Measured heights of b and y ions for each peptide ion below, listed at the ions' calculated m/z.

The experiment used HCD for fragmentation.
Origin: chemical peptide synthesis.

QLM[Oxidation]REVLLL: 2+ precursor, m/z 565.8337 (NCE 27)
MZ=132.102 y=12 id=y1, MZ=242.150 y=3 id=b2, MZ=245.186 y=38 id=y2, MZ=337.668 y=6 id=b5(2+),
MZ=358.270 y=2 id=y3, MZ=387.202 y=35 id=b6(2+), MZ=443.744 y=36 id=b7(2+), MZ=500.286 y=9 id=b8(2+),
MZ=545.286 y=1 id=b4, MZ=674.329 y=5 id=b5, MZ=742.482 y=3 id=y6, MZ=773.397 y=42 id=b6,
MZ=886.482 y=100 id=b7, MZ=889.518 y=8 id=y7, MZ=999.566 y=18 id=b8, MZ=1002.602 y=2 id=y8

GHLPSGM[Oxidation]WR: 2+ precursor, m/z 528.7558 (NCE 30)
MZ=175.119 y=2 id=y1, MZ=195.088 y=88 id=b2, MZ=308.172 y=57 id=b3, MZ=361.198 y=1 id=y2,
MZ=375.174 y=3 id=y6(2+), MZ=431.716 y=2 id=y7(2+), MZ=500.245 y=1 id=y8(2+), MZ=565.255 y=1 id=y4,
MZ=652.287 y=3 id=y5, MZ=749.340 y=100 id=y6, MZ=862.424 y=23 id=y7

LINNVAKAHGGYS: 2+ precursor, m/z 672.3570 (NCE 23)
MZ=106.050 y=1 id=y1, MZ=227.175 y=22 id=b2, MZ=269.113 y=6 id=y2, MZ=341.218 y=12 id=b3,
MZ=383.156 y=10 id=y4, MZ=455.261 y=13 id=b4, MZ=481.283 y=12 id=b9(2+), MZ=502.251 y=3 id=y10(2+),
MZ=509.793 y=12 id=b10(2+), MZ=520.215 y=15 id=y5, MZ=538.304 y=19 id=b11(2+), MZ=554.330 y=31 id=b5,
MZ=559.273 y=100 id=y11(2+), MZ=591.252 y=14 id=y6, MZ=615.815 y=20 id=y12(2+), MZ=619.836 y=84 id=b12(2+),
MZ=625.367 y=7 id=b6, MZ=719.347 y=15 id=y7, MZ=753.462 y=4 id=b7, MZ=790.384 y=60 id=y8,
MZ=824.499 y=9 id=b8, MZ=889.453 y=11 id=y9, MZ=961.558 y=17 id=b9, MZ=1003.496 y=12 id=y10,
MZ=1018.579 y=2 id=b10, MZ=1075.601 y=2 id=b11, MZ=1117.538 y=25 id=y11

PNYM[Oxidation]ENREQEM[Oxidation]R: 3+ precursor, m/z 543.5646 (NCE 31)
MZ=175.119 y=7 id=y1, MZ=212.103 y=58 id=b2, MZ=322.154 y=15 id=y2, MZ=375.166 y=10 id=b3,
MZ=432.703 y=2 id=y6(2+), MZ=451.197 y=1 id=y3, MZ=461.198 y=1 id=b7(2+), MZ=489.725 y=22 id=y7(2+),
MZ=525.719 y=1 id=b8(2+), MZ=554.246 y=18 id=y8(2+), MZ=579.255 y=6 id=y4, MZ=589.748 y=1 id=b9(2+),
MZ=627.764 y=20 id=y9(2+), MZ=651.244 y=4 id=b5, MZ=654.270 y=7 id=b10(2+), MZ=708.298 y=7 id=y5,
MZ=709.295 y=66 id=y10(2+), MZ=766.317 y=100 id=y11(2+)

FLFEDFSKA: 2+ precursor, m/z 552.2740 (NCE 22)
MZ=218.150 y=3 id=y2, MZ=261.160 y=61 id=b2, MZ=305.182 y=3 id=y3, MZ=408.228 y=6 id=b3,
MZ=422.198 y=11 id=y7(2+), MZ=452.250 y=4 id=y4, MZ=478.740 y=3 id=y8(2+), MZ=507.750 y=8 id=b8(2+),
MZ=537.271 y=3 id=b4, MZ=567.277 y=8 id=y5, MZ=652.298 y=2 id=b5, MZ=696.320 y=16 id=y6,
MZ=799.366 y=1 id=b6, MZ=843.388 y=100 id=y7, MZ=886.398 y=3 id=b7, MZ=956.472 y=6 id=y8,
MZ=1014.493 y=1 id=b8

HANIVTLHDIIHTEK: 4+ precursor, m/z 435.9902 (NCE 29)
MZ=147.113 y=12 id=y1, MZ=209.103 y=13 id=b2, MZ=268.153 y=1 id=b5(2+), MZ=276.155 y=4 id=y2,
MZ=318.677 y=6 id=b6(2+), MZ=323.146 y=26 id=b3, MZ=331.510 y=2 id=y8(3+), MZ=369.205 y=2 id=y9(3+),
MZ=377.203 y=12 id=y3, MZ=402.887 y=4 id=y10(3+), MZ=428.232 y=2 id=y7(2+), MZ=435.910 y=2 id=y11(3+),
MZ=436.230 y=100 id=b4, MZ=443.748 y=1 id=b8(2+), MZ=496.762 y=53 id=y8(2+), MZ=501.262 y=17 id=b9(2+),
MZ=514.262 y=11 id=y4, MZ=535.298 y=8 id=y14(3+), MZ=535.299 y=8 id=b5, MZ=553.304 y=10 id=y9(2+),
MZ=557.804 y=5 id=b10(2+), MZ=603.828 y=27 id=y10(2+), MZ=614.346 y=1 id=b11(2+), MZ=627.346 y=8 id=y5,
MZ=636.346 y=6 id=b6, MZ=653.362 y=7 id=y11(2+), MZ=740.430 y=5 id=y6, MZ=749.430 y=2 id=b7,
MZ=855.457 y=14 id=y7, MZ=992.516 y=8 id=y8

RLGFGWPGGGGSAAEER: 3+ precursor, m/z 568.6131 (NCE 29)
MZ=175.119 y=5 id=y1, MZ=252.624 y=1 id=y4(2+), MZ=266.156 y=1 id=b5(2+), MZ=270.192 y=1 id=b2,
MZ=288.143 y=1 id=y5(2+), MZ=304.162 y=10 id=y2, MZ=327.214 y=1 id=b3, MZ=331.659 y=1 id=y6(2+),
MZ=359.195 y=7 id=b6(2+), MZ=360.170 y=1 id=y7(2+), MZ=388.680 y=1 id=y8(2+), MZ=407.722 y=1 id=b7(2+),
MZ=417.191 y=1 id=y9(2+), MZ=433.204 y=6 id=y3, MZ=436.232 y=1 id=b8(2+), MZ=445.702 y=1 id=y10(2+),
MZ=464.743 y=1 id=b9(2+), MZ=474.282 y=5 id=b4, MZ=493.254 y=1 id=b10(2+), MZ=494.228 y=100 id=y11(2+),
MZ=504.241 y=15 id=y4, MZ=521.765 y=1 id=b11(2+), MZ=531.304 y=30 id=b5, MZ=565.281 y=1 id=b12(2+),
MZ=575.278 y=13 id=y5, MZ=587.268 y=1 id=y12(2+), MZ=662.310 y=7 id=y6, MZ=717.383 y=85 id=b6,
MZ=719.332 y=9 id=y7, MZ=776.353 y=10 id=y8, MZ=833.375 y=20 id=y9, MZ=871.457 y=6 id=b8,
MZ=890.396 y=38 id=y10, MZ=928.479 y=3 id=b9, MZ=985.500 y=2 id=b10, MZ=987.449 y=15 id=y11,
MZ=1042.522 y=1 id=b11, MZ=1129.554 y=1 id=b12

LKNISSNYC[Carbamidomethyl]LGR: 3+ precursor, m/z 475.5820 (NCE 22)
MZ=173.116 y=3 id=y3(2+), MZ=175.119 y=3 id=y1, MZ=232.140 y=34 id=y2, MZ=242.186 y=7 id=b2,
MZ=253.131 y=12 id=y4(2+), MZ=278.676 y=3 id=b5(2+), MZ=322.192 y=1 id=b6(2+), MZ=334.663 y=25 id=y5(2+),
MZ=345.224 y=75 id=y3, MZ=356.229 y=4 id=b3, MZ=379.214 y=8 id=b7(2+), MZ=391.684 y=7 id=y6(2+),
MZ=435.200 y=5 id=y7(2+), MZ=460.745 y=22 id=b8(2+), MZ=469.313 y=11 id=b4, MZ=478.716 y=9 id=y8(2+),
MZ=505.255 y=100 id=y4, MZ=535.258 y=1 id=y9(2+), MZ=540.761 y=4 id=b9(2+), MZ=556.345 y=8 id=b5,
MZ=592.280 y=2 id=y10(2+), MZ=597.303 y=1 id=b10(2+), MZ=643.377 y=6 id=b6, MZ=656.327 y=11 id=y11(2+),
MZ=668.318 y=37 id=y5, MZ=757.420 y=23 id=b7, MZ=782.361 y=8 id=y6, MZ=869.393 y=5 id=y7,
MZ=920.484 y=8 id=b8, MZ=956.425 y=4 id=y8, MZ=1080.514 y=2 id=b9

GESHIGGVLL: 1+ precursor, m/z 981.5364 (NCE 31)
MZ=411.162 y=100 id=b4, MZ=524.246 y=96 id=b5, MZ=581.268 y=24 id=b6, MZ=638.289 y=39 id=b7,
MZ=737.358 y=78 id=b8, MZ=850.442 y=40 id=b9

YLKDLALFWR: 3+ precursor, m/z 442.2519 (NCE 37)
MZ=175.119 y=52 id=y1, MZ=254.637 y=4 id=y3(2+), MZ=260.642 y=2 id=b4(2+), MZ=277.155 y=5 id=b2,
MZ=361.198 y=58 id=y2, MZ=405.250 y=2 id=b3, MZ=508.267 y=100 id=y3, MZ=520.277 y=15 id=b4,
MZ=621.351 y=42 id=y4, MZ=633.361 y=8 id=b5, MZ=692.388 y=9 id=y5, MZ=704.398 y=11 id=b6,
MZ=805.472 y=5 id=y6, MZ=817.482 y=1 id=b7, MZ=920.499 y=6 id=y7

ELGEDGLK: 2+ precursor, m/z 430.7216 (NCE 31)
MZ=147.113 y=19 id=y1, MZ=243.134 y=2 id=b2, MZ=260.197 y=5 id=y2, MZ=300.155 y=1 id=b3,
MZ=309.658 y=1 id=y6(2+), MZ=317.218 y=27 id=y3, MZ=366.200 y=1 id=y7(2+), MZ=432.245 y=32 id=y4,
MZ=561.288 y=7 id=y5, MZ=618.309 y=100 id=y6, MZ=731.393 y=5 id=y7

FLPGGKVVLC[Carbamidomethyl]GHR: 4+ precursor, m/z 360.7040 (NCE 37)
MZ=156.593 y=1 id=y2(2+), MZ=175.119 y=100 id=y1, MZ=261.160 y=3 id=b2, MZ=265.119 y=4 id=y4(2+),
MZ=312.178 y=7 id=y2, MZ=321.661 y=1 id=y5(2+), MZ=369.199 y=27 id=y3, MZ=371.195 y=1 id=y6(2+),
MZ=529.230 y=54 id=y4, MZ=541.798 y=1 id=y10(2+), MZ=642.314 y=42 id=y5, MZ=741.382 y=30 id=y6,
MZ=840.451 y=16 id=y7

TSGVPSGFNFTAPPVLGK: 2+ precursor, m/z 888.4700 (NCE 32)
MZ=147.113 y=3 id=y1, MZ=189.087 y=6 id=b2, MZ=204.134 y=12 id=y2, MZ=246.108 y=33 id=b3,
MZ=317.218 y=11 id=y3, MZ=345.177 y=8 id=b4, MZ=416.287 y=1 id=y4, MZ=442.230 y=1 id=b5,
MZ=513.340 y=6 id=y5, MZ=586.283 y=1 id=b7, MZ=610.392 y=100 id=y6, MZ=667.859 y=1 id=y13(2+),
MZ=681.429 y=15 id=y7, MZ=716.385 y=29 id=y14(2+), MZ=765.919 y=1 id=y15(2+), MZ=782.477 y=13 id=y8,
MZ=847.394 y=1 id=b9, MZ=929.545 y=8 id=y9, MZ=994.463 y=1 id=b10, MZ=1043.588 y=7 id=y10,
MZ=1166.548 y=1 id=b12, MZ=1190.657 y=2 id=y11, MZ=1247.678 y=5 id=y12, MZ=1334.710 y=4 id=y13,
MZ=1431.763 y=23 id=y14